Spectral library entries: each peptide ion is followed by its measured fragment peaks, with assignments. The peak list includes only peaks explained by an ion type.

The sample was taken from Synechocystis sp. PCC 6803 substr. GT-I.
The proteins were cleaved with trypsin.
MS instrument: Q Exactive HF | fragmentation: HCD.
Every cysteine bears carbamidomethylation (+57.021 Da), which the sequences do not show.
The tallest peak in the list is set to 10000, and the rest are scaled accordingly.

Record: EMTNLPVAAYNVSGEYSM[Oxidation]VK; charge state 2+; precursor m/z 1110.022
216.098 = 2209 [TN internal]
233.096 = 600 [a2]
261.091 = 911 [b2]
268.166 = 863 [PVA internal]
329.182 = 873 [TNL internal]
339.203 = 817 [PVAA internal]
344.127 = 785 [b3-H2O]
458.171 = 2130 [b4-H2O]
476.181 = 1554 [b4]
480.249 = 680 [y4]
561.270 = 1532 [a5]
571.254 = 2727 [b5-H2O]
572.241 = 863 [b5-NH3]
589.265 = 3264 [b5]
643.313 = 938 [y5]
815.893 = 1290 [y15^2]
829.375 = 995 [y7]
852.412 = 971 [y8-CH4SO]
916.408 = 2678 [y8]
1015.477 = 930 [y9]
1065.521 = 705 [y10-CH4SO]
1129.519 = 1801 [y10]
1228.584 = 985 [y11-CH4SO]
1292.585 = 2021 [y11]
1299.624 = 1155 [y12-CH4SO]
1363.622 = 2393 [y12]
1370.656 = 1086 [y13-CH4SO]
1434.658 = 2537 [y13]
1533.732 = 570 [y14]
1566.781 = 5029 [y15-CH4SO]
1630.780 = 10000 [y15]
Certainty: 99%

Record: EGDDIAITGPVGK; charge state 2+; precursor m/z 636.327
88.040 = 420 [immonium D]
102.055 = 407 [a1]
129.102 = 372 [y1-H2O]
169.061 = 952 [b2-H2O]
204.134 = 2352 [y2]
284.088 = 1970 [b3-H2O]
288.082 = 470 [GDD internal]
302.099 = 374 [b3]
327.203 = 410 [y7-H2O^2]
355.197 = 401 [TGPV internal]
399.115 = 5000 [b4-H2O]
400.255 = 1589 [y4]
417.125 = 1910 [b4]
457.277 = 3035 [y5]
512.199 = 1877 [b5-H2O]
558.325 = 6353 [y6]
583.236 = 1473 [b6-H2O]
601.247 = 514 [b6]
671.409 = 4475 [y7]
742.446 = 10000 [y8]
855.529 = 1344 [y9]
970.557 = 845 [y10]
1085.584 = 410 [y11]
Certainty: 99%